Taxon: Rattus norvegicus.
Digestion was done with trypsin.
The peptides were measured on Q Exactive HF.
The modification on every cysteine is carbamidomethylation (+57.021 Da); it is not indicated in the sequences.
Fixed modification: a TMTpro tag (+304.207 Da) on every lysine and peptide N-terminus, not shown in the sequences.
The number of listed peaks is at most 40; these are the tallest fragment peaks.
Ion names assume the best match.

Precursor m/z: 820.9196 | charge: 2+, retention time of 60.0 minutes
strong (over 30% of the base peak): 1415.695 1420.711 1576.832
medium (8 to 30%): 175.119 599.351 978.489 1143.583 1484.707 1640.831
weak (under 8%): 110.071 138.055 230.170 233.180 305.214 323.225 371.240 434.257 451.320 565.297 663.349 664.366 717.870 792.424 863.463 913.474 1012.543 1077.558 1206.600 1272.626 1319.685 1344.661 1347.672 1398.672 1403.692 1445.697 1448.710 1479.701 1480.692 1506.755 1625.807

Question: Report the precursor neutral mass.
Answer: Computed: 1639.825 Da. Method: (m/z − 1.00728) × 2.

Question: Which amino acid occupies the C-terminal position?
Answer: Arginine, i.e. R.

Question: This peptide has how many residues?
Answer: The peptide has 11 residues.

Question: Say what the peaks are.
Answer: y1 +R 175.119 | y5 663.349 | b1 +E 434.257 | b2 +M 565.297 | b3 +V 664.366 | b4 +Q 792.424 | b5 +A 863.463 | b6 +D 978.489 | b7 +V 1077.558 | b8 +E 1206.600 | b9 +L 1319.685 | y3-CH4SO 371.240 | y5-CH4SO 599.351 | y8-CH4SO 913.474 | y9-CH4SO 1012.543 | y10-CH4SO 1143.583 | b10-H2O 1448.710 | p 1640.831 | whole tag 305.214

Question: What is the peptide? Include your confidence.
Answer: EMVQADVELM[Oxidation]R - confident

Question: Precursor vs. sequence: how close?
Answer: Using the theoretical m/z of 820.9190, one obtains an error of +0.7 ppm.

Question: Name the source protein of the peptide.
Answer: GDP-mannose 4,6 dehydratase (Gmds, F7FFK9), residues 357 to 367.